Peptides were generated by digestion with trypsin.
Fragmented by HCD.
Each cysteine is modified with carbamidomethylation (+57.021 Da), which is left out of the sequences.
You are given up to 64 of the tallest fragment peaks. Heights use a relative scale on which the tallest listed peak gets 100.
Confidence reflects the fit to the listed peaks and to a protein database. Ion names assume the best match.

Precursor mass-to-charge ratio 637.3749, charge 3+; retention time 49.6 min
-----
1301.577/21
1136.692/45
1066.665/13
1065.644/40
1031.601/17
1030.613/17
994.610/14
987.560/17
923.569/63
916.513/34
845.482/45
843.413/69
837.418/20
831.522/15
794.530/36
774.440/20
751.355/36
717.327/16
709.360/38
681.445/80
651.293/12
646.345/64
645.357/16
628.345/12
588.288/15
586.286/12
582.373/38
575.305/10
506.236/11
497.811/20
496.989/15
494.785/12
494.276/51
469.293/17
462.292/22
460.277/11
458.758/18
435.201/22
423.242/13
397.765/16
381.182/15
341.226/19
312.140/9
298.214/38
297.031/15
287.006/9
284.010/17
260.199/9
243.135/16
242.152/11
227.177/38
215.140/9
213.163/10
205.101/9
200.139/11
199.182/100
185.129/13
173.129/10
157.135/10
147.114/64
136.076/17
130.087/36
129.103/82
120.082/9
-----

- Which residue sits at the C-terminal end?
  K, that is, lysine.

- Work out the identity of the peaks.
  y1	147.114
y2	260.199
y4	460.277
y5	575.305
y6	646.345
y7	774.440
y8	845.482
y8 2+	423.242
y9	916.513
y9 2+	458.758
y10	987.560
y10 2+	494.276
b3	341.226
b4	469.293
b5	582.373
b6	681.445
b7	794.530
b7 2+	397.765
b8	923.569
b8 2+	462.292
b9	994.610
b9 2+	497.811
b10	1065.644
b11	1136.692
y1-H2O	129.103
y1-NH3	130.087
y6-H2O	628.345
internal-AL-CO	157.135
internal-AL	185.129
internal-AK	200.139
internal-LE-CO	215.140
internal-LQ	242.152
internal-LE	243.135

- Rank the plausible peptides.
    ARLQLVLEAAAKADEALK (almost certain, 99%)